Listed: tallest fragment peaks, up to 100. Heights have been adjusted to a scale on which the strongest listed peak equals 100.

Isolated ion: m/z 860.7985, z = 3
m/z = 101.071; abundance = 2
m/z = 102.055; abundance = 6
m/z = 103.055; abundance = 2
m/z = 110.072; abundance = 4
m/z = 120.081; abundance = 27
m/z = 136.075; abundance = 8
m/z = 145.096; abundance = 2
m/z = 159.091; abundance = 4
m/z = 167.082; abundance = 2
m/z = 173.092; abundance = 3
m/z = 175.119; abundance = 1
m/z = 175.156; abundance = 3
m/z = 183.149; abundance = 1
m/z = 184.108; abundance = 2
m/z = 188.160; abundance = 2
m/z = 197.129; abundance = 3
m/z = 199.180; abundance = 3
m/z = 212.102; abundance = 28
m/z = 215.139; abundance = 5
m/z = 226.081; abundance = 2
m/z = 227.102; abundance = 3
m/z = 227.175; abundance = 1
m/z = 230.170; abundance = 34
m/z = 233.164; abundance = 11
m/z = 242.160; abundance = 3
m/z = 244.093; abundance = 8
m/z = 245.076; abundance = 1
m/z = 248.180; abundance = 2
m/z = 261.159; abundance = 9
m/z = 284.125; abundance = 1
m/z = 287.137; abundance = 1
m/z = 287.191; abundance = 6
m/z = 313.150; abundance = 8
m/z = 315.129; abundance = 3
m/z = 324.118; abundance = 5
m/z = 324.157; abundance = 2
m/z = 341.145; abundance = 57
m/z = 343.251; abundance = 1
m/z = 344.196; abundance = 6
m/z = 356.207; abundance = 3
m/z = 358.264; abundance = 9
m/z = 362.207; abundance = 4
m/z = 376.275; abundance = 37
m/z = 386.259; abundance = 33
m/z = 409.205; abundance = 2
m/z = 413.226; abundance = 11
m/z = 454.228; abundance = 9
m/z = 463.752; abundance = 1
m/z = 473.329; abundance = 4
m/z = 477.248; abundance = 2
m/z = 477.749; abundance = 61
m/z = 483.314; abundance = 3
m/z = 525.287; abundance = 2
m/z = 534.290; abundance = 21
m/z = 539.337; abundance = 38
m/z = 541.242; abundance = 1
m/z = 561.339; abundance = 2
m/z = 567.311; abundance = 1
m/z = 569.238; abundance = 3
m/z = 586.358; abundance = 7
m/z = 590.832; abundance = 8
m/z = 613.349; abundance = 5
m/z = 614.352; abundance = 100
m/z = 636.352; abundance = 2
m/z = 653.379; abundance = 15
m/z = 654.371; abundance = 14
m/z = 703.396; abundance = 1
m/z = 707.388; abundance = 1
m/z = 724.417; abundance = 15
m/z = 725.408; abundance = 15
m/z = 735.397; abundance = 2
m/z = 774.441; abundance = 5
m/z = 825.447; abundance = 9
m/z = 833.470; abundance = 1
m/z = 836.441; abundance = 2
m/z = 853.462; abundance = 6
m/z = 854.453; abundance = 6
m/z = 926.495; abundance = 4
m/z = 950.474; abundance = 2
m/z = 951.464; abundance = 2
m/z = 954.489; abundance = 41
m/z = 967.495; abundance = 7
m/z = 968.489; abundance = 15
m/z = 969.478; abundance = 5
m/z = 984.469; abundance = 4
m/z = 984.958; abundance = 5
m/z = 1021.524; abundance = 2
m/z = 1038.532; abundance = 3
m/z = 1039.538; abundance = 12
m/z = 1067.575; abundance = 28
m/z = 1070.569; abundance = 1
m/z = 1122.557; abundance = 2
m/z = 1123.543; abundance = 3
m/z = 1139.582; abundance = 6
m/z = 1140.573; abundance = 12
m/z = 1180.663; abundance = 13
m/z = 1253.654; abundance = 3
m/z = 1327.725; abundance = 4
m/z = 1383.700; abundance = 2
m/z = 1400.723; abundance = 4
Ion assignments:
ion	m/z
y1	376.275
y2	539.337
y3	653.379
y4	724.417
y5	853.462
y6	968.489
y8	1140.573
y9	1253.654
y10	1400.723
b1	287.191
b2	386.259
b3	483.314
b4	614.352
b6	825.447
b7	954.489
b8	1067.575
b9	1180.663
b10	1327.725
y3-NH3	636.352
y4-NH3	707.388
y5-NH3	836.441
y6-H2O	950.474
y6-NH3	951.464
y8-H2O	1122.557
y8-NH3	1123.543
y10-NH3	1383.700
a2	358.264
a4	586.358
a7	926.495
internal TA-CO	145.096
internal TA	173.092
internal PN-CO	184.108
internal VP	197.129
internal LI-CO	199.180
internal PN	212.102
internal IT	215.139
internal NE-H2O	226.081
internal LI	227.175
internal IF-CO	233.164
internal NE	244.093
internal N[Deamidated]E	245.076
internal IF	261.159
internal EAN	315.129
internal PNE	341.145
internal FIT-H2O	344.196
internal FIT	362.207
internal PNEL	454.228
internal PNELI	567.311
internal PMPNE	569.238
imm(E)	102.055
imm(F)	120.081
imm(Y)	136.075
tag ion	230.170
Interpretation: [TMT6plex]-GVPMPNELIFITAN[Deamidated]EANYK[TMT6plex], probability 75%; [TMT6plex]-GVPMPNELIFITANEAN[Deamidated]YK[TMT6plex], probability 20%
These differ only in where the modification sits.
Organism: Felis catus
Observed mass: 2579.374 Da

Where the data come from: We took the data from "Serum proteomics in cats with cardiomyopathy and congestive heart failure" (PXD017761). Sample: Felis catus. Conditions of this sample: material: serum. The sample was digested using trypsin. Acquired on Q Exactive.